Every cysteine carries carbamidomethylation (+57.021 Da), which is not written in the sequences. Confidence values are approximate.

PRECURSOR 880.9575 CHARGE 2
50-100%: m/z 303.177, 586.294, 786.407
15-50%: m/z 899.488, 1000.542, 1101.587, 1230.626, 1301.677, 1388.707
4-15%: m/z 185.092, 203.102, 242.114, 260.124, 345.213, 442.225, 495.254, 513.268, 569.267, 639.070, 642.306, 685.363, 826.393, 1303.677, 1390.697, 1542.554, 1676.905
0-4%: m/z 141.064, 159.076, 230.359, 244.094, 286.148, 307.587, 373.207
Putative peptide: TTGLSAETTITVPADQR (prob. 99%)
PTMs: none
Precursor mass error: +3.0 ppm
Bond coverage: 12 of 16
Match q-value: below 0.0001
Protein match: Protein kinase domain-containing protein (B9G79_03640, A0A1Z3N5I6)
Measured neutral mass: 1759.900 Da
What each peak is: 141.064 TG-H2O internal; 159.076 TG internal; 185.092 b2-H2O; 203.102 b2; 242.114 b3-H2O; 244.094 DQ internal; 260.124 b3; 286.148 y2-NH3; 303.177 y2; 345.213 a4; 373.207 b4; 442.225 b5-H2O; 513.268 b6-H2O; 569.267 y5-NH3; 586.294 y5; 642.306 b7-H2O; 685.363 y6; 786.407 y7; 899.488 y8; 1000.542 y9; 1101.587 y10; 1230.626 y11; 1301.677 y12; 1388.707 y13

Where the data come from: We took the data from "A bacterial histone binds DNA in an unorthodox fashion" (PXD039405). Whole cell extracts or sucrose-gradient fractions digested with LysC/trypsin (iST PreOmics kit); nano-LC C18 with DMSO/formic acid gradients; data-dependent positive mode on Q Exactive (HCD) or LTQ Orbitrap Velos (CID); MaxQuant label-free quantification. Conditions of this sample: organism: Bdellovibrio bacteriovorus; material: cells; extract: whole cell extract; method: Q Exactive, HCD, 120 min gradient. Cleavage enzyme: trypsin. Fragmentation was done with HCD.